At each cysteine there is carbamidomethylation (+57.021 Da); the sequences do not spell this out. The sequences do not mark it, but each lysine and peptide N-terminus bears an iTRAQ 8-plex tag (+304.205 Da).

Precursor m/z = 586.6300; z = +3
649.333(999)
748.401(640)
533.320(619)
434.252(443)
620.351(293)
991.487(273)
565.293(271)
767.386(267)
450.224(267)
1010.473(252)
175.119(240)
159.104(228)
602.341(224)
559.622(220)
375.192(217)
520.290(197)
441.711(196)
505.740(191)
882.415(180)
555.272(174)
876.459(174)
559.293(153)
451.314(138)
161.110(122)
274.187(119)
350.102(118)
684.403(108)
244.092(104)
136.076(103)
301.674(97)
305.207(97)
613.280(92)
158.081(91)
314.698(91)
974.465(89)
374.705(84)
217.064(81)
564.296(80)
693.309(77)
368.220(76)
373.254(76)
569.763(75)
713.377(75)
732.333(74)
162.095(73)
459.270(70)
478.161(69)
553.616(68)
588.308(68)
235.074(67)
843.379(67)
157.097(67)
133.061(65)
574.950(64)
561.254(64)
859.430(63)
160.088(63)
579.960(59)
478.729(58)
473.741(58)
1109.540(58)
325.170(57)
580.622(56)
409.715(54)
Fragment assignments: 175.119 = y1 | 274.187 = y2 | 373.254 = y3 | 520.290 = y4 | 649.333 = y5 | 325.170 = y5(2+) | 748.401 = y6 | 374.705 = y6(2+) | 876.459 = y7 | 991.487 = y8 | 569.763 = y9(2+) | 613.280 = y10(2+) | 434.252 = b1 | 533.320 = b2 | 620.351 = b3 | 767.386 = b4 | 882.415 = b5 | 1010.473 = b6 | 1109.540 = b7 | 684.403 = y6-CH4SO | 859.430 = y7-NH3 | 974.465 = y8-NH3 | 561.254 = y9-NH3(2+) | 602.341 = b3-H2O | 565.293 = p-CH4SO(3+) | 580.622 = p-H2O(3+) | 217.064 = internal SM(+15.99)-H2O | 235.074 = internal SM(+15.99) | 244.092 = internal DQ | 350.102 = internal SM(+15.99)D | 478.161 = internal SM(+15.99)DQ
Putative peptide: EVSM(+15.99)DQVEM(+15.99)VVR (prob. 0.99)
Chemical formula: C65[13C]7H124N19[15N]O26S2 | Theoretical neutral mass: 1756.8642 Da | Explained intensity: 64% | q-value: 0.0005 | From protein: Uncharacterized protein (PHATRDRAFT_44908, B7FW30) | Protein positions: 682-693 | Precursor neutral mass: 1756.868 Da

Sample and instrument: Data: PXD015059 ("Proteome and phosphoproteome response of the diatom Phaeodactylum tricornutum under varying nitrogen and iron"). The sample originates from Phaeodactylum tricornutum. Sample conditions: material: cells. Cleavage enzyme: trypsin. Measurements were performed with LTQ Orbitrap Velos as the instrument.